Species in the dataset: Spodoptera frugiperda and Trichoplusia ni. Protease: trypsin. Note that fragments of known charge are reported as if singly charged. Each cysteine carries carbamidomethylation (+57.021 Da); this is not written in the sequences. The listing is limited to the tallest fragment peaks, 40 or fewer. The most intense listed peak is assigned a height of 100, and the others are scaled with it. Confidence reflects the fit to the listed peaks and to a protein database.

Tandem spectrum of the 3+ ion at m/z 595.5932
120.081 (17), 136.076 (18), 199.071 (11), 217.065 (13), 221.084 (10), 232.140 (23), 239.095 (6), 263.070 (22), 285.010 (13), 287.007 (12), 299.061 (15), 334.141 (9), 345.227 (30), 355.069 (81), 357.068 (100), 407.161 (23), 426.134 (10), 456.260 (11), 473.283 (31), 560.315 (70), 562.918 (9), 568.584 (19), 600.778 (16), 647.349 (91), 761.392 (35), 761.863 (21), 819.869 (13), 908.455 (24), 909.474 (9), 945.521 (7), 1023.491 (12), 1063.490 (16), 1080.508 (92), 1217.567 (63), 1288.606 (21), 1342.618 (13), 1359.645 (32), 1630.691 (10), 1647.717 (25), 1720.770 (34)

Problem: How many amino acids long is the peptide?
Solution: 16 residues in total.

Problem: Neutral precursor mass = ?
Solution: The expression (m/z − 1.00728) × 3 evaluates to 1783.758 Da.

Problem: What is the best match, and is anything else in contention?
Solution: M[+15.9949]DYAAHGDFNSSQLGR
Confidence: 0.99

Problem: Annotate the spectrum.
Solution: 120.081 Imm-F | 136.076 Imm-Y | 199.071 b2-64 | 232.140 y2 | 263.070 b2 | 345.227 y3 | 426.134 b3 | 456.260 y4-17 | 473.283 y4 | 560.315 y5 | 600.778 y11-17(2+) | 647.349 y6 | 761.392 y7 | 761.863 y14(2+) | 908.455 y8 | 1023.491 y9 | 1063.490 y10-17 | 1080.508 y10 | 1217.567 y11 | 1288.606 y12 | 1342.618 y13-17 | 1359.645 y13

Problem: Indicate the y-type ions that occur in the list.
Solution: y2, y3, y4, y5, y6, y7, y8, y9, y10, y11, y12, y13 and y14.

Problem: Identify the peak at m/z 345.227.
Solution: The m/z 345.227 peak is y3, meaning the last 3 residues (LGR), charge 1+.

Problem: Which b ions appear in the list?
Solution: b2 and b3.

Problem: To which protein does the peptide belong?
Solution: CLIP-associating protein isoform X1 (LOC113500354, A0A7E5W8E6, Trichoplusia ni), residues 1162 to 1177.